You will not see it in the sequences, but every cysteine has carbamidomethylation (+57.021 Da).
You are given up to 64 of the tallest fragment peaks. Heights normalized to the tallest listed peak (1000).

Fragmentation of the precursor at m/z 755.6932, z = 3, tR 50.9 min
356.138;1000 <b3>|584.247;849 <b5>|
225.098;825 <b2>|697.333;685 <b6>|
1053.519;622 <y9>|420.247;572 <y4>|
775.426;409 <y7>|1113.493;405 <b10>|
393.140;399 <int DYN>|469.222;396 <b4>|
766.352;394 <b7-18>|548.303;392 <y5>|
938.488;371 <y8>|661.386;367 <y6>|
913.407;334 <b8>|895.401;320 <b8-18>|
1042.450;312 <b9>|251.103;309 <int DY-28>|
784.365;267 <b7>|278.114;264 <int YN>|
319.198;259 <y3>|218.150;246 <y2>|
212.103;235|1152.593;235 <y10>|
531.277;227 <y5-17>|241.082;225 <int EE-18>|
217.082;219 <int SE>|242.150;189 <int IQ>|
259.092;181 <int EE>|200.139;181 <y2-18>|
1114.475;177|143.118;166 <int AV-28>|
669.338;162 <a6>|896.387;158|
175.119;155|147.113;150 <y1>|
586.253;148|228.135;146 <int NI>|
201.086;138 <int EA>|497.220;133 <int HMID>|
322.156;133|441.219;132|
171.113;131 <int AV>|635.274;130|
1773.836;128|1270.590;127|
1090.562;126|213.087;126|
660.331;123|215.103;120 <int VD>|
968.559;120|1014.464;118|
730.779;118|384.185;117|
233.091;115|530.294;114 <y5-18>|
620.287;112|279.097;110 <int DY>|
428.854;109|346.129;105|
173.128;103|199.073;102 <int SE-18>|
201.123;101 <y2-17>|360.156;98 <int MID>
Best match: SHMIDLSEEAVDYNIQTTAK
Confidence: 99%
PTMs: none
Intensity explained: 82%
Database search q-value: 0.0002
From protein: Fructose-bisphosphate aldolase (MMYC01_201349, G0Z837)
Location: 142-161
Organism: Madurella mycetomatis
Observed mass: 2264.058 Da
Cleavage: one end was not made by the enzyme
Order not fixed by the main ion series: S1-H2

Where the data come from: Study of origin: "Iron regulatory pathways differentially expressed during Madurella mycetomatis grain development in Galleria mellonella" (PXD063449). The sample analysed here came from Madurella mycetomatis. Sample conditions: strain: MM55; material: mycelia; treatment: iron limitation; time: 7 days; medium: iron-deplete yeast nitrogen base with glucose and glutamine, pH 6.5; extract: SDS lysate, FASP tryptic digest. The digesting enzyme was trypsin. Fragmentation was carried out by HCD, with Q Exactive as the instrument.